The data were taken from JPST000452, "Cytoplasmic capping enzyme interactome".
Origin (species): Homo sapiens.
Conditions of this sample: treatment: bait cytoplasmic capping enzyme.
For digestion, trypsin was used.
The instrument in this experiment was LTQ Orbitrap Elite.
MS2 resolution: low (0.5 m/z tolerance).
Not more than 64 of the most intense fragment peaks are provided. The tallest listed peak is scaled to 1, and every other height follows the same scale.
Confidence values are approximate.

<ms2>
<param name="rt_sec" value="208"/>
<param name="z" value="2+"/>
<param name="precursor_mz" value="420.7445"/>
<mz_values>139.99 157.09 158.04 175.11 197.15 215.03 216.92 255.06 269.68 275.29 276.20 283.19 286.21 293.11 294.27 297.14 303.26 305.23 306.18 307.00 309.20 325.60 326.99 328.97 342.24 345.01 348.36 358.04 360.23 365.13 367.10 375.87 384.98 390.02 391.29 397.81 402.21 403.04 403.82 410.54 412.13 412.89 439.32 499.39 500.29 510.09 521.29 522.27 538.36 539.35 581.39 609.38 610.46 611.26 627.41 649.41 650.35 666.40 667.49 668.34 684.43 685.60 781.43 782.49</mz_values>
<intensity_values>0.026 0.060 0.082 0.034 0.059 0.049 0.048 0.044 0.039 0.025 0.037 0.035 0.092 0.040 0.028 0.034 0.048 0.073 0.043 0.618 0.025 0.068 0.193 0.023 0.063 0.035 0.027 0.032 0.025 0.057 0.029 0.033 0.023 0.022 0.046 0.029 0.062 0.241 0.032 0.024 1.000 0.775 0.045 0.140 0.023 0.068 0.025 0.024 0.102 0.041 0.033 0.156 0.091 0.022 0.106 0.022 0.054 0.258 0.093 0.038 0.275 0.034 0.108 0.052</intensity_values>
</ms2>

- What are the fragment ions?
  412.13: precursor-H2O++ | 684.43: y7 | 666.40: b7 | 609.38: b6 | 499.39: y5 | 627.41: y6 | 538.36: b5 | 667.49: b7 isotope | 286.21: y3-NH3 | 158.04: y1-NH3 | 342.24: b3 | 402.21: y4 | 197.15: b2-NH3 | 303.26: y3 | 439.32: b4 | 539.35: b5 isotope | 685.60: y7 isotope | 175.11: y1 | 581.39: a6 | 521.29: b5-NH3 | 500.29: y5 isotope | 649.41: b7-NH3

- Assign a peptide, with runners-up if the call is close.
  RGQPVAGR
P(correct): 0.99

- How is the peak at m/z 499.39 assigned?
  The signal at m/z 499.39 is annotated y5: the last 5 residues (PVAGR), charge 1+.